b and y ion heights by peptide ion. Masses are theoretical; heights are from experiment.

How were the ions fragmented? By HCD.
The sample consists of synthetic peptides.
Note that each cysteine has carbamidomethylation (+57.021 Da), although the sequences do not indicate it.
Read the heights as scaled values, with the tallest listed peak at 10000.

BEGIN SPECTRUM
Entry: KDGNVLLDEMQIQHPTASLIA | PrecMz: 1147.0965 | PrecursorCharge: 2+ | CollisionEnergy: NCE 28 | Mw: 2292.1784
m/z,relative abundance,Annotation
203.139,602,y2
244.129,2418,b2
415.194,1484,b4
514.262,5723,b5
627.346,5908,b6
672.393,10000,y7
740.430,5625,b7
809.452,4573,y8
811.404,1860,b14++
855.457,6162,b8
910.454,1541,b16++
945.973,2290,b17++
984.500,1857,b9
989.489,1357,b18++
1046.031,1411,b19++
1050.594,1451,y10
1102.573,1170,b20++
1115.540,2393,b10
1178.653,1141,y11
1243.599,716,b11
1309.693,1085,y12
1438.736,690,y13
1484.741,614,b13
END SPECTRUM

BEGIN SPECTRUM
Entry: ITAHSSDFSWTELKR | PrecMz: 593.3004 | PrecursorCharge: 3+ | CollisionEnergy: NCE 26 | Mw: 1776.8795
m/z,relative abundance,Annotation
175.119,1743,y1
208.653,231,y3++
215.139,2252,b2
273.174,336,y4++
286.176,273,b3
303.214,981,y2
323.698,2839,y5++
356.667,289,b7++
416.298,2051,y3
416.737,2919,y6++
423.235,1434,b4
430.201,288,b8++
460.253,2149,y7++
473.717,680,b9++
510.267,506,b5
533.788,3038,y8++
545.341,4803,y4
566.757,579,b10++
591.301,477,y9++
597.299,244,b6
617.280,526,b11++
634.817,1568,y10++
646.388,10000,y5
678.333,7013,y11++
681.802,278,b12++
712.326,2495,b7
746.863,5849,y12++
782.381,7728,y13++
832.468,2955,y6
832.905,3336,y14++
859.394,2026,b8
919.500,1436,y7
946.427,3822,b9
1132.506,454,b10
1355.659,368,y11
1362.596,170,b12
END SPECTRUM

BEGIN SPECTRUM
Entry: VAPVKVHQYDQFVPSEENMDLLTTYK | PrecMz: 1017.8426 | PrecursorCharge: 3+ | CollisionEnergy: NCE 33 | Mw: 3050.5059
m/z,relative abundance,Annotation
147.113,2278,y1
171.113,3264,b2
310.176,1899,y2
411.224,1736,y3
492.757,2561,y8++
512.271,2930,y4
594.397,1583,b6
625.356,3481,y5
738.440,3718,y6
770.864,2815,y13++
853.467,2045,y7
984.507,1736,y8
1098.550,2239,y9
1356.635,2303,y11
1443.667,1902,y12
1511.801,2297,b13
1540.720,10000,y13
END SPECTRUM

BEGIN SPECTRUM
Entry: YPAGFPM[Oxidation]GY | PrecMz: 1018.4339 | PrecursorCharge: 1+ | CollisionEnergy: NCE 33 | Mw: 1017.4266
m/z,relative abundance,Annotation
182.081,88,y1
239.103,170,y2
261.123,532,b2
332.160,231,b3
386.138,1132,y3
389.182,867,b4
483.191,10000,y4
536.250,1737,b5
630.259,539,y5
633.303,153,b6
687.281,101,y6
758.318,57,y7
780.339,139,b7
837.360,73,b8
855.371,565,y8
END SPECTRUM

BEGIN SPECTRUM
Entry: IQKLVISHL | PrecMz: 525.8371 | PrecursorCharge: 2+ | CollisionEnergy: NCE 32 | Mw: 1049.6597
m/z,relative abundance,Annotation
132.102,421,y1
242.150,6143,b2
269.161,4446,y2
356.193,5107,y3
370.245,832,b3
405.266,1925,y7++
460.290,4111,b8++
469.277,4907,y4
483.329,1449,b4
568.345,4558,y5
582.397,813,b5
681.429,5942,y6
695.481,205,b6
782.513,465,b7
809.524,10000,y7
919.572,179,b8
937.583,891,y8
END SPECTRUM

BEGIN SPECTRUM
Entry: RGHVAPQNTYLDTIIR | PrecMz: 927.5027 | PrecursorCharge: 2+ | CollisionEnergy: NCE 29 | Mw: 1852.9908
m/z,relative abundance,Annotation
175.119,6060,y1
502.335,10000,y4
521.294,1394,b5
676.839,1825,b12++
727.363,1064,b13++
849.452,1078,y15++
1333.711,1528,y11
1352.671,6099,b12
1679.886,1306,b15
END SPECTRUM

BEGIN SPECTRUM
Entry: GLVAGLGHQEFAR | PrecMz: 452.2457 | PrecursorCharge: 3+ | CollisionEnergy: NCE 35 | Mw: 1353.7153
m/z,relative abundance,Annotation
171.113,6401,b2
175.119,3535,y1
246.156,666,y2
270.181,2089,b3
393.224,1953,y3
394.196,4893,y6++
422.707,5112,y7++
479.249,2324,y8++
507.759,6660,y9++
522.267,2507,y4
543.278,10000,y10++
592.812,2484,y11++
650.326,6406,y5
787.385,2179,y6
844.406,3918,y7
1014.512,931,y9
END SPECTRUM

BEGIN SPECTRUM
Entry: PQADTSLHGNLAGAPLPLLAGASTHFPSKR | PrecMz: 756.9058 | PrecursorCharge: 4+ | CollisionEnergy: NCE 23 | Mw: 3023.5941
m/z,relative abundance,Annotation
175.119,1353,y1
226.119,6377,b2
297.156,1517,b3
386.217,298,y6++
412.183,1042,b4
425.706,2181,b8++
436.741,441,y7++
454.217,1470,b9++
487.299,1725,y4
494.612,997,y14+++
511.239,3887,b10++
544.286,830,y10++
564.658,1760,y16+++
567.781,7148,b11++
579.804,822,y11++
603.299,5562,b12++
631.810,1555,b13++
634.367,1290,y5
636.346,489,y12++
667.328,6484,b14++
713.346,1024,b7
741.415,6167,y14++
771.426,1692,y23+++
771.426,1692,y6
772.397,3447,b16++
846.483,10000,y16++
846.775,681,b26+++
850.405,556,b8
871.814,1003,y26+++
872.474,1381,y7
877.465,1244,b18++
910.513,9619,y18++
933.835,7866,y28+++
946.031,5933,y19++
959.506,867,y8
976.521,1420,y29+++
1002.573,862,y20++
1059.595,857,y21++
1087.564,1421,y10
1158.601,872,y11
END SPECTRUM

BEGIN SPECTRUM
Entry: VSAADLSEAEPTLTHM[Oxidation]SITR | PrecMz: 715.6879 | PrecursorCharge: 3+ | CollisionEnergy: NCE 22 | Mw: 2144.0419
m/z,relative abundance,Annotation
175.119,349,y1
187.108,2878,b2
258.145,1025,b3
329.182,1653,b4
444.209,1708,b5
487.758,339,y8++
557.293,1816,b6
586.808,2788,y10++
623.318,489,y5
644.325,679,b7
651.330,1469,y11++
686.848,3269,y12++
751.369,3660,y13++
773.368,438,b8
794.885,10000,y14++
844.405,363,b9
851.427,3982,y15++
861.425,471,y7
908.941,5991,y16++
944.459,4673,y17++
973.447,321,b10
974.509,892,y8
979.978,4634,y18++
1023.494,2498,y19++
1172.609,674,y10
END SPECTRUM

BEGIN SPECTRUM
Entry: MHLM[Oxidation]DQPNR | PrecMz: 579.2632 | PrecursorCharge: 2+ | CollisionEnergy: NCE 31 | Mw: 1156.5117
m/z,relative abundance,Annotation
175.119,916,y1
269.107,10000,b2
289.162,100,y2
382.191,2834,b3
386.215,1569,y3
513.743,4792,y8++
514.273,3779,y4
529.226,173,b4
629.300,1323,y5
644.253,765,b5
772.312,329,b6
776.336,2365,y6
889.420,5308,y7
1026.479,376,y8
END SPECTRUM

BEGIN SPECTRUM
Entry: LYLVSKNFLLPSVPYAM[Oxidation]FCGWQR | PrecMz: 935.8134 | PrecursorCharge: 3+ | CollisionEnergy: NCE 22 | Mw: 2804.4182
m/z,relative abundance,Annotation
175.119,259,y1
277.155,648,b2
303.178,356,y2
390.239,750,b3
489.307,401,b4
539.818,431,b9++
546.278,674,y4
596.360,1392,b10++
644.887,536,b11++
666.287,10000,y10++
688.403,736,b12++
706.309,490,y5
715.821,680,y11++
807.863,7817,y13++
853.377,647,y6
864.405,967,y14++
965.545,496,b8
1000.413,746,y7
1071.450,545,y8
1078.630,1937,b9
1191.714,7583,b10
1234.513,418,y9
1331.566,9199,y10
1474.867,2369,b13
1614.719,892,y13
END SPECTRUM

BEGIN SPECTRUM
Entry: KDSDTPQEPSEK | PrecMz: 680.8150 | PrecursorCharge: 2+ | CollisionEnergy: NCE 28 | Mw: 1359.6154
m/z,relative abundance,Annotation
147.113,2983,y1
244.129,2135,b2
446.188,5327,b4
460.240,10000,y4
547.236,4385,b5
772.347,2062,b7
814.394,7354,y7
901.390,5469,b8
915.442,5293,y8
1117.501,5908,y10
1232.528,4688,y11
END SPECTRUM